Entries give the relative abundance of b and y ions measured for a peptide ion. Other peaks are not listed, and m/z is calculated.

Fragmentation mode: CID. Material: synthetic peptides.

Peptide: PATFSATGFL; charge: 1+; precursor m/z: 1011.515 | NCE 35
[417.213, 5] b4
[504.245, 9] b5
[508.277, 3] y5
[575.282, 19] b6
[595.309, 11] y6
[676.330, 30] b7
[733.352, 22] b8
[742.377, 14] y7
[843.425, 11] y8
[880.420, 100] b9
[914.462, 3] y9

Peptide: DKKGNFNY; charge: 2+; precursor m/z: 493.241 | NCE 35
[182.081, 11] y1
[244.129, 5] b2
[296.124, 9] y2
[345.682, 8] b6++
[371.680, 15] y6++
[372.224, 9] b3
[402.704, 24] b7++
[429.246, 5] b4
[435.727, 100] y7++
[443.193, 7] y3
[543.289, 8] b5
[557.235, 1] y4
[614.257, 5] y5
[690.357, 26] b6
[742.352, 31] y6
[804.400, 14] b7

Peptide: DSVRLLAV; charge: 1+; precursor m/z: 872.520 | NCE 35
[458.236, 7] b4
[571.393, 4] y5
[670.461, 2] y6
[684.404, 4] b6
[755.441, 20] b7
[757.493, 100] y7

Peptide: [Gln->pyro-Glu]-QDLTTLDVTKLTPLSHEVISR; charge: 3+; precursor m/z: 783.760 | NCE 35
[227.066, 1] b2
[302.177, 2] y5++
[340.150, 7] b3
[370.706, 10] y6++
[375.235, 6] y3
[414.222, 8] y7++
[441.198, 14] b4
[470.764, 4] y8++
[474.303, 11] y4
[519.291, 64] y9++
[542.246, 7] b5
[549.787, 3] b10++
[569.814, 14] y10++
[603.346, 24] y5
[606.330, 5] b11++
[626.356, 8] y11++
[655.330, 10] b6
[656.853, 18] b12++
[690.404, 18] y12++
[705.380, 4] b13++
[740.405, 35] y6
[761.922, 9] b14++
[770.357, 6] b7
[790.462, 7] y14++
[805.438, 1] b15++
[827.437, 28] y7
[847.975, 100] y15++
[869.425, 9] b8
[873.967, 4] b16++
[904.517, 43] y16++
[938.489, 12] b17++
[940.521, 7] y8
[955.041, 45] y17++
[970.473, 9] b9
[988.023, 4] b18++
[1005.565, 14] y18++
[1037.574, 75] y9
[1044.565, 6] b19++
[1062.107, 5] y19++
[1088.081, 5] b20++
[1098.568, 4] b10
[1119.621, 2] y20++
[1138.621, 14] y10
[1211.652, 11] b11
[1251.706, 6] y11
[1312.699, 18] b12